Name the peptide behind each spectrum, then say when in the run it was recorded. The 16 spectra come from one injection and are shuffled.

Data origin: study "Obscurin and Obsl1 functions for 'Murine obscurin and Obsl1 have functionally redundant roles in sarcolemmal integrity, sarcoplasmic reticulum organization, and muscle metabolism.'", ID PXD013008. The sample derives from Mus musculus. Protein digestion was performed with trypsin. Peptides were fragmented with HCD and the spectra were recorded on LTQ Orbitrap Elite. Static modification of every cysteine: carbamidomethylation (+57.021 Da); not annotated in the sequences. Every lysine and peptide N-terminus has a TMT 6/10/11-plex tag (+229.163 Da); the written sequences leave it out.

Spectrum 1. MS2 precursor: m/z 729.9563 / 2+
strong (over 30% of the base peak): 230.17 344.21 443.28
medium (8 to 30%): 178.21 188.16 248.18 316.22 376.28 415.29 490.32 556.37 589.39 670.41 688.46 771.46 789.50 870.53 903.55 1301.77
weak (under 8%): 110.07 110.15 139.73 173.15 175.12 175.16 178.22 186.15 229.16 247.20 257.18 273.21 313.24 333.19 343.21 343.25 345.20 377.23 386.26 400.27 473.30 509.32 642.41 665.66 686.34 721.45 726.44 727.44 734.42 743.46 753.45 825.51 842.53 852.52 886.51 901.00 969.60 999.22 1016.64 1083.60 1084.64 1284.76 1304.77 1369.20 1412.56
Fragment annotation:
- y1, 376.28
- y2, 490.32
- y3, 589.39
- y4, 688.46
- y5, 789.50
- y6, 903.55
- y7, 1016.64
- b1, 344.21
- b2, 443.28
- b3, 556.37
- b4, 670.41
- b5, 771.46
- b6, 870.53
- b7, 969.60
- y2-NH3, 473.30
- y6-NH3, 886.51
- b5-H2O, 753.45
- b6-H2O, 852.52
- a1, 316.22
- a2, 415.29
- a4, 642.41
- a5, 743.46
- a6, 842.53
- prec-NH3(2+), 721.45
- tag ion, 230.17
Best match: NVLNTVVNK
Match probability: 99%
Recorded at 42.5 min

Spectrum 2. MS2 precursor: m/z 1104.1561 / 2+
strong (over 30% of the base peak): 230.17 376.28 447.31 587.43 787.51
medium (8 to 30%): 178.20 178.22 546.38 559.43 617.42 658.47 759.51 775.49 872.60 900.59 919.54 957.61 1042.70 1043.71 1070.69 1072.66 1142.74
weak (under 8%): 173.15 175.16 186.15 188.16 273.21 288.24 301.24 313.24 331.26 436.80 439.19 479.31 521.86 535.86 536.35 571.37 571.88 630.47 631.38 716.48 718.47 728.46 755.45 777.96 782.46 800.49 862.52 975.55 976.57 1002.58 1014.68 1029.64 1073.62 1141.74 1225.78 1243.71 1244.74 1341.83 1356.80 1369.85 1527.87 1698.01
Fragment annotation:
- y1, 376.28
- y2, 447.31
- y3, 546.38
- y4, 617.42
- y5, 718.47
- y6, 775.49
- y7, 862.52
- y8, 919.54
- b1, 587.43
- b2, 658.47
- b3, 787.51
- b4, 900.59
- b5, 957.61
- b6, 1070.69
- b7, 1141.74
- y9-CH4SO, 1002.58
- y13-CH4SO, 1356.80
- a1, 559.43
- a2, 630.47
- a3, 759.51
- a4, 872.60
- a6, 1042.70
- tag ion, 230.17
- a6 13C, 1043.71
- b7 13C, 1142.74
Best match: KAEIGIAM[Oxidation]GSGTAVAK
Match probability: 99%
Recorded at 36.6 min

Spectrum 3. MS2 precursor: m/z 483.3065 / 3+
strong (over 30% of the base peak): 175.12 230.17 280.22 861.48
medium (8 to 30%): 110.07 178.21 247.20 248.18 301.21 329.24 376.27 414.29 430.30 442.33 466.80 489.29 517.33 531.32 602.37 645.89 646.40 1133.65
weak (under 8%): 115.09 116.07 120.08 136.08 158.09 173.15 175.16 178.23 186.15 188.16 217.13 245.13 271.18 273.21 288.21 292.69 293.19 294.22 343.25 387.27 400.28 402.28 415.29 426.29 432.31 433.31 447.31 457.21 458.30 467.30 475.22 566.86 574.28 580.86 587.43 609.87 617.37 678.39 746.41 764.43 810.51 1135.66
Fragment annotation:
- y1, 175.12
- y2, 288.21
- y3, 387.27
- y5, 617.37
- y6, 764.43
- y7, 861.48
- b1, 587.43
- b1(2+), 294.22
- b4(2+), 466.80
- b5(2+), 531.32
- b6(2+), 580.86
- y1-NH3, 158.09
- y2-NH3, 271.18
- y6-H2O, 746.41
- int(PFTE), 475.22
- imm. F, 120.08
- tag ion, 230.17
Best match: KPFTEVIR
Match probability: 99%
Recorded at 39.2 min

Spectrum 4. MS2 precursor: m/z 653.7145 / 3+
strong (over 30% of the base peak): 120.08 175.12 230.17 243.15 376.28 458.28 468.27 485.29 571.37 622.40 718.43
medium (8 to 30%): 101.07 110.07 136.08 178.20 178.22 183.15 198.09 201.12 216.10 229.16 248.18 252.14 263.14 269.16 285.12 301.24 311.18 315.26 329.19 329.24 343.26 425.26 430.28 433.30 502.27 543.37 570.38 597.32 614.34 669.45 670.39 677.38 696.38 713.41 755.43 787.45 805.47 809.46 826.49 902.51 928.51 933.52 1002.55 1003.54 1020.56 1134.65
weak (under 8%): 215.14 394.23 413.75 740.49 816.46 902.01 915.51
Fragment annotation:
- y1, 175.12
- y4, 485.29
- y4(2+), 243.15
- y5, 614.34
- y6, 713.41
- y7, 826.49
- y7(2+), 413.75
- b1, 329.24
- b2, 458.28
- b3, 571.37
- b4, 718.43
- b5, 805.47
- b6, 933.52
- b7, 1020.56
- y4-NH3, 468.27
- y5-NH3, 597.32
- y6-NH3, 696.38
- y7-NH3, 809.46
- b5-H2O, 787.45
- b6-H2O, 915.51
- b7-H2O, 1002.55
- a1, 301.24
- a2, 430.28
- a3, 543.37
- int(SQ-H2O), 198.09
- int(SL), 201.12
- int(SQ), 216.10
- int(PGR), 311.18
- imm. Q, 101.07
- imm. F, 120.08
- tag ion, 230.17
- b7-H2O 13C, 1003.54
Best match: VEIFSQSLLVEPGRR
Match probability: 99%
Recorded at 63.0 min

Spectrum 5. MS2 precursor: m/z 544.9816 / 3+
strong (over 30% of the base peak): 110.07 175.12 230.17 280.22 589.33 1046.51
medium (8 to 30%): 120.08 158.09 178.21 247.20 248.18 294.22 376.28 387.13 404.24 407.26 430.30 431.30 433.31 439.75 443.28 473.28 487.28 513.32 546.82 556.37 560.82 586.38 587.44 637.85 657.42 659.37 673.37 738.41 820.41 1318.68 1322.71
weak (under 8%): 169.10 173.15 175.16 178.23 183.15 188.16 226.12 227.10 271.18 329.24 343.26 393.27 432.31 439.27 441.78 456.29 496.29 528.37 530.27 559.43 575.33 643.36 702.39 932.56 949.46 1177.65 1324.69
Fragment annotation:
- y1, 175.12
- y4, 456.29
- y5, 513.32
- y7, 820.41
- y8, 949.46
- y9, 1046.51
- b1(2+), 294.22
- b3(2+), 407.26
- b4(2+), 487.28
- b5(2+), 560.82
- b6, 1177.65
- b6(2+), 589.33
- b7(2+), 637.85
- b8(2+), 673.37
- y1-NH3, 158.09
- y2-NH3, 271.18
- y4-NH3, 439.27
- y5-NH3, 496.29
- y6-NH3, 643.36
- a1, 559.43
- int(GPA), 226.12
- int(PEC), 387.13
- imm. F, 120.08
- tag ion, 230.17
Best match: KPECFGPALR
Match probability: 99%
Recorded at 35.0 min

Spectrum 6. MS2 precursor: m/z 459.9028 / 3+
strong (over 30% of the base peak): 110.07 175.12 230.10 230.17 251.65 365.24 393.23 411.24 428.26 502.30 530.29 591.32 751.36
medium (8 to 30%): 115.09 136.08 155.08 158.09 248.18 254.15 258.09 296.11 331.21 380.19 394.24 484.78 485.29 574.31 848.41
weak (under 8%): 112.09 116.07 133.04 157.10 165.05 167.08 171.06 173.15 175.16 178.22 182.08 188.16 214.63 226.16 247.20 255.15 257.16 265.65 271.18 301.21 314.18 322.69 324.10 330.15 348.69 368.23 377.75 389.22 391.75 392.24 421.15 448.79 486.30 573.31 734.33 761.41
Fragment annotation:
- y1, 175.12
- y3, 331.21
- y4, 428.26
- y4(2+), 214.63
- y5, 591.32
- y6, 751.36
- y7, 848.41
- b1, 393.23
- b2, 530.29
- b2(2+), 265.65
- y1-NH3, 158.09
- y2-NH3, 257.16
- y4-NH3, 411.24
- y6-NH3, 734.33
- a1, 365.24
- a2, 502.30
- int(PG), 155.08
- int(GV), 157.10
- int(PC-CO), 230.10
- int(PGV), 254.15
- int(PC), 258.09
- int(CY-CO), 296.11
- int(CY), 324.10
- int(PCY), 421.15
- imm. H, 110.07
- imm. R-NH3, 112.09
- imm. C(cam), 133.04
- imm. Y, 136.08
- tag ion, 230.17
Best match: YHPCYPGVR
Match probability: 99%
Recorded at 25.4 min

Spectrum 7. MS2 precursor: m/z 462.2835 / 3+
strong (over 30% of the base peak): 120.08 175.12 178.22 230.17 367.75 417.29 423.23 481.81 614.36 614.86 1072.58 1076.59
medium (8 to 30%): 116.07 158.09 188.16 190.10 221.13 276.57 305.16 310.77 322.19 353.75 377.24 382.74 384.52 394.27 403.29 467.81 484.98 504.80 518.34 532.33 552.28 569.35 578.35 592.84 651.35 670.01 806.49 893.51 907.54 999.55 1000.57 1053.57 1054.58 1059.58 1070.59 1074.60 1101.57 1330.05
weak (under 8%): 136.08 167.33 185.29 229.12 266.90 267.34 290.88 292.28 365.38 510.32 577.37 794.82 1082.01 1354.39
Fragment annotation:
- y1, 175.12
- y2, 322.19
- y3, 423.23
- y4, 552.28
- y5, 651.35
- y6(2+), 504.80
- b1, 377.24
- b2(2+), 367.75
- b3(2+), 417.29
- b4(2+), 481.81
- b5(2+), 532.33
- y1-NH3, 158.09
- y2-NH3, 305.16
- imm. F, 120.08
- tag ion, 230.17
Best match: FKVETFR
Match probability: 99%
Recorded at 38.8 min

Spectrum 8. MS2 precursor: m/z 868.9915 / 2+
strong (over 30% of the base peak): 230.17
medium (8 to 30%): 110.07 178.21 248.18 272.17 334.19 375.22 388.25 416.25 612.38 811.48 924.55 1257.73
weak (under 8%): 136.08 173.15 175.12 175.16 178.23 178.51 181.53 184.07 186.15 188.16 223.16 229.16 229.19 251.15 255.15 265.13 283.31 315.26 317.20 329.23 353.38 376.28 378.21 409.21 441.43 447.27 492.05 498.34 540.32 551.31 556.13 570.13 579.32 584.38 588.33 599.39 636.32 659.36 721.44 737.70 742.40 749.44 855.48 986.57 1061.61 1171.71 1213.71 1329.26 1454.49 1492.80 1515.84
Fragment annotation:
- y1, 175.12
- y2, 272.17
- y4, 498.34
- y5, 599.39
- b1, 416.25
- b3, 612.38
- b4, 749.44
- y2-NH3, 255.15
- y8-CH4SO, 924.55
- y9-CH4SO, 1061.61
- y11-CH4SO, 1257.73
- a1, 388.25
- a3, 584.38
- a4, 721.44
- int(PVH), 334.19
- int(PVHL), 447.27
- imm. H, 110.07
- tag ion, 230.17
Best match: WPVHLM[Oxidation]ETLLPR
Match probability: 99%
Recorded at 63.6 min

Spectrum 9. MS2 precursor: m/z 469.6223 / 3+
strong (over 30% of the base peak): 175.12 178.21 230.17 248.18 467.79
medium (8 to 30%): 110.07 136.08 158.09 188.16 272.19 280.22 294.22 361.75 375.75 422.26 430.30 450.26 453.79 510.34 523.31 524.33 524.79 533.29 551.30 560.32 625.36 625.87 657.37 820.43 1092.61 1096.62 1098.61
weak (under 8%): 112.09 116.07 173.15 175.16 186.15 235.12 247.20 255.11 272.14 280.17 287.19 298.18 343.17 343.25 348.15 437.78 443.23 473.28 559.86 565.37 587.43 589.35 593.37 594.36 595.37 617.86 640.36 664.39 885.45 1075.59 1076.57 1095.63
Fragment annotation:
- y1, 175.12
- y4, 473.28
- y5, 560.32
- y6, 657.37
- y7, 820.43
- b1, 587.43
- b1(2+), 294.22
- b2(2+), 375.75
- b4(2+), 467.79
- b5(2+), 524.33
- b6(2+), 559.86
- y1-NH3, 158.09
- y2-NH3, 272.14
- y3-NH3, 343.17
- int(PSL-H2O), 280.17
- int(PSL), 298.18
- int(YPS), 348.15
- imm. R-NH3, 112.09
- imm. Y, 136.08
- tag ion, 230.17
Best match: KYPSLANR
Match probability: 99%
Recorded at 27.7 min

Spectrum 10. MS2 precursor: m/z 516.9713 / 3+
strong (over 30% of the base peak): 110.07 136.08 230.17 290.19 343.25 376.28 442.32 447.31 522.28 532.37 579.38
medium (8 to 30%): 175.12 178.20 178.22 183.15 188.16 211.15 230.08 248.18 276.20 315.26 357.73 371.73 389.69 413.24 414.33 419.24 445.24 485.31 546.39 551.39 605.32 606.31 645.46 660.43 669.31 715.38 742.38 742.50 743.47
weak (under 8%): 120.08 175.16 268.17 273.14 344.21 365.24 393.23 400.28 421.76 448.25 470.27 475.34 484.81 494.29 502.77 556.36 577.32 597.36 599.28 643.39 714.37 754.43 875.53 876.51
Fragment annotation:
- y1, 376.28
- y2, 447.31
- y3, 546.39
- y4, 660.43
- b1, 343.25
- b2, 442.32
- b3, 579.38
- b3(2+), 290.19
- b4(2+), 371.73
- b5(2+), 445.24
- a1, 315.26
- a2, 414.33
- a3, 551.39
- imm. H, 110.07
- imm. Y, 136.08
- tag ion, 230.17
Best match: LVHYM[Oxidation]NVAK
Match probability: 99%
Recorded at 32.8 min

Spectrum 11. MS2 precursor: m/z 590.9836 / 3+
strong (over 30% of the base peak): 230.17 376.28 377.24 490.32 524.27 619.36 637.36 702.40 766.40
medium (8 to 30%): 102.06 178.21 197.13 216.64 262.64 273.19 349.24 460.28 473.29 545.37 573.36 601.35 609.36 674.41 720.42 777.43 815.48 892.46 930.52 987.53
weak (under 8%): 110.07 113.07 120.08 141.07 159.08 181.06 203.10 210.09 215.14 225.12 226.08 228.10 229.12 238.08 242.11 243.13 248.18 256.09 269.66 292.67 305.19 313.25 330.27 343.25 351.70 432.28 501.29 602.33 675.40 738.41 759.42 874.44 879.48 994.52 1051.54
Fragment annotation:
- y1, 376.28
- y2, 490.32
- y3, 619.36
- y4, 720.42
- y5, 777.43
- y6, 892.46
- b1, 377.24
- b2, 524.27
- b3, 637.36
- b4, 766.40
- b5, 879.48
- b6, 994.52
- b7, 1051.54
- y3-H2O, 601.35
- y3-NH3, 602.33
- y4-H2O, 702.40
- y4-H2O(2+), 351.70
- y5-H2O, 759.42
- y6-H2O, 874.44
- y7-H2O, 987.53
- b2-CH4SO, 460.28
- b3-CH4SO, 573.36
- b5-CH4SO, 815.48
- b6-CH4SO, 930.52
- a1, 349.24
- a3, 609.36
- a4, 738.41
- int(GT-H2O), 141.07
- int(GT), 159.08
- int(IE-CO), 215.14
- int(IE-H2O), 225.12
- int(LD), 229.12
- int(IE), 243.13
- imm. E, 102.06
- imm. F, 120.08
- tag ion, 230.17
Best match: FM[Oxidation]IELDGTENK
Match probability: 99%
Recorded at 51.8 min

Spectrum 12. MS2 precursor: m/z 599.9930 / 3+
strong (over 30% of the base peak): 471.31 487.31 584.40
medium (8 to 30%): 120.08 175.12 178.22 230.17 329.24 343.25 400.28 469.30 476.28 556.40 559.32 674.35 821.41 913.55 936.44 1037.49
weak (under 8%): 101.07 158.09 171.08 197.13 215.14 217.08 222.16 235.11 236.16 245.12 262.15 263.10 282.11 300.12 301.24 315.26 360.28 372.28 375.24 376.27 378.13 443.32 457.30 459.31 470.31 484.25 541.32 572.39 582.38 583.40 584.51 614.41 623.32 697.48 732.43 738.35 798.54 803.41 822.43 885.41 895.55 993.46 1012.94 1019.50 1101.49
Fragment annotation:
- y1, 175.12
- y2, 262.15
- y3, 375.24
- y4, 476.28
- y5, 623.32
- y6, 738.35
- y7, 885.41
- y9, 1101.49
- b1, 343.25
- b2, 471.31
- b3, 584.40
- b4, 697.48
- b5, 798.54
- b6, 913.55
- y1-NH3, 158.09
- y2-NH3, 245.12
- y5-CH4SO, 559.32
- y6-CH4SO, 674.35
- y7-CH4SO, 821.41
- y8-CH4SO, 936.44
- y9-CH4SO, 1037.49
- b6-H2O, 895.55
- a1, 315.26
- a2, 443.32
- a3, 556.40
- int(IT-H2O), 197.13
- int(IT), 215.14
- int(TD), 217.08
- int(DF-CO), 235.11
- int(DF), 263.10
- int(DFD), 378.13
- imm. Q, 101.07
- imm. F, 120.08
- tag ion, 230.17
Best match: LQIITDFDM[Oxidation]TLSR
Match probability: 99%
Recorded at 77.1 min

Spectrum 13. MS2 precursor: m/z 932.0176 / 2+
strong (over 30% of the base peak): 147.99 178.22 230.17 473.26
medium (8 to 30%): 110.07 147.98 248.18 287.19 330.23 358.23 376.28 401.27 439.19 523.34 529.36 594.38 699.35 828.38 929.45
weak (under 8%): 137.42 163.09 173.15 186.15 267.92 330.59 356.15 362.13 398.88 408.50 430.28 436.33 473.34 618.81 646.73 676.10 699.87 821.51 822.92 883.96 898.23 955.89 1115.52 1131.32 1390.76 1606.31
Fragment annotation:
- y1, 376.28
- y2, 523.34
- y3, 594.38
- y5, 821.51
- y10, 1390.76
- b1, 287.19
- b2, 358.23
- b3, 473.26
- b5, 699.35
- b6, 828.38
- b7, 929.45
- a2, 330.23
- int(PEE), 356.15
- tag ion, 230.17
Best match: GADPEETILNAFK
Match probability: 99%
Recorded at 69.2 min

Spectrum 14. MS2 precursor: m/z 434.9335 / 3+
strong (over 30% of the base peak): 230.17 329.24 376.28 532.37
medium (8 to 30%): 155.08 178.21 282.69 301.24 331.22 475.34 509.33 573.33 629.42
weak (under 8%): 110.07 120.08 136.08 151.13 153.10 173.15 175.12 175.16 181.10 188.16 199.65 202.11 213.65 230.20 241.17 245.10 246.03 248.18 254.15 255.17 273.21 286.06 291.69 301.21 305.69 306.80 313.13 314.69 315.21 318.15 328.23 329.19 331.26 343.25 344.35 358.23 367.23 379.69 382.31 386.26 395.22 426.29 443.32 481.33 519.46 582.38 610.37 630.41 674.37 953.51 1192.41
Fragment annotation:
- y1, 376.28
- y2, 475.34
- y3, 532.37
- y4, 629.42
- y4(2+), 315.21
- b1, 329.24
- b2, 426.29
- b3, 573.33
- b4, 674.37
- b3-CH4SO, 509.33
- b4-CH4SO, 610.37
- a1, 301.24
- int(PG), 155.08
- int(PM[Oxidation]), 245.10
- int(PGV), 254.15
- tag ion, 230.17
Best match: VPM[Oxidation]TPGVK
Match probability: 99%
Recorded at 32.8 min

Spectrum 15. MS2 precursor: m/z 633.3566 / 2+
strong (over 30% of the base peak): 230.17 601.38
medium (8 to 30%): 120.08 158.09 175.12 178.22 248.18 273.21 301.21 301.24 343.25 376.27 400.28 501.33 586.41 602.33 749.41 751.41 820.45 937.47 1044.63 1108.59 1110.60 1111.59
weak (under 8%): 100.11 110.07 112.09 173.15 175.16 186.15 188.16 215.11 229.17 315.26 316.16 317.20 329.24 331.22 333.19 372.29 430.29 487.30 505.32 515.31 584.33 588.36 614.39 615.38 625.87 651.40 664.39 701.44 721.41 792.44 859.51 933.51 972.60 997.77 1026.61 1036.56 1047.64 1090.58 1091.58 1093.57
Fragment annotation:
- y1, 175.12
- y3, 333.19
- y6, 664.39
- y7, 751.41
- y9, 937.47
- b1, 329.24
- b3, 515.31
- b4, 602.33
- b5, 749.41
- b6, 820.45
- b7, 933.51
- b9, 1091.58
- y1-NH3, 158.09
- y2-NH3, 215.11
- y3-NH3, 316.16
- b4-H2O, 584.33
- a1, 301.24
- a3, 487.30
- a5, 721.41
- a6, 792.44
- imm. R-NH3, 112.09
- imm. F, 120.08
- tag ion, 230.17
Best match: VGESFALTGR
Match probability: 99%
Recorded at 37.2 min

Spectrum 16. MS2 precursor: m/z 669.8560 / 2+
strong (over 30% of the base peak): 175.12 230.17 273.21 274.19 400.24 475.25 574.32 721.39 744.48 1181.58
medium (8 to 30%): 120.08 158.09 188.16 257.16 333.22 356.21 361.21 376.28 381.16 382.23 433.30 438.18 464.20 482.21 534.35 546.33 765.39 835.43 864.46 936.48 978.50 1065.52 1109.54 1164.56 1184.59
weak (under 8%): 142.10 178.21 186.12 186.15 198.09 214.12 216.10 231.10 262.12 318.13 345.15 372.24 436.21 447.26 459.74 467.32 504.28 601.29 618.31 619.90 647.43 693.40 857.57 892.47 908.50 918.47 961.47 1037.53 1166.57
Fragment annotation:
- y1, 175.12
- y2, 274.19
- y4, 504.28
- y6, 765.39
- y7, 864.46
- y8, 978.50
- b1, 361.21
- b2, 475.25
- b3, 574.32
- b4, 721.39
- b5, 835.43
- b6, 936.48
- b7, 1065.52
- y1-NH3, 158.09
- y2-NH3, 257.16
- y5-NH3, 601.29
- y8-NH3, 961.47
- b6-H2O, 918.47
- a1, 333.22
- a2, 447.26
- a3, 546.33
- a4, 693.40
- a7, 1037.53
- int(NV-CO), 186.12
- int(NT-H2O), 198.09
- int(NV), 214.12
- int(NT), 216.10
- int(TE), 231.10
- int(FN), 262.12
- imm. F, 120.08
- tag ion, 230.17
Best match: MNVFNTEVR
Match probability: 99%
Recorded at 40.9 min